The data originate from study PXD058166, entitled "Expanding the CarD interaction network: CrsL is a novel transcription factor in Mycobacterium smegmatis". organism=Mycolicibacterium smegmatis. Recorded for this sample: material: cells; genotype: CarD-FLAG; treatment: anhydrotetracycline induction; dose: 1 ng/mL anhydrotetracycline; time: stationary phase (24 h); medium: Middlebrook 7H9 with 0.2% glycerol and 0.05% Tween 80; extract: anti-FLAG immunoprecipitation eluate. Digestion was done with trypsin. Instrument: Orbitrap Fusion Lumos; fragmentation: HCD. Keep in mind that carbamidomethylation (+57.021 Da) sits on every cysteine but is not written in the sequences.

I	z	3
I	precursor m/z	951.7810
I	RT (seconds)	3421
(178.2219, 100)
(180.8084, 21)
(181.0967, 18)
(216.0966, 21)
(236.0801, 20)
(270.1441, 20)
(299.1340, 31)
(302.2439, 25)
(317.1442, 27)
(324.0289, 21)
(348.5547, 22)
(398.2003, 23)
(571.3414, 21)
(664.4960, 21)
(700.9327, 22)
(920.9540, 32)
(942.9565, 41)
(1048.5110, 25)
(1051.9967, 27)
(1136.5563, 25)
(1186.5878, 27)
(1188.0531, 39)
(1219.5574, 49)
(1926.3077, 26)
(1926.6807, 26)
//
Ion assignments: 920.9540 (y16++), 1051.9967 (y18++), 1219.5574 (y21++), 216.0966 (b2), 317.1442 (b3), 299.1340 (b3-H2O), 398.2003 (b4-H2O)
Interpretation: SQTVFMGDFPM(ox)MTEKGTFIINGTER (confidence 30%); else SQTVFMGDFPMM(ox)TEKGTFIINGTER (confidence 30%)
The site of the modification is ambiguous.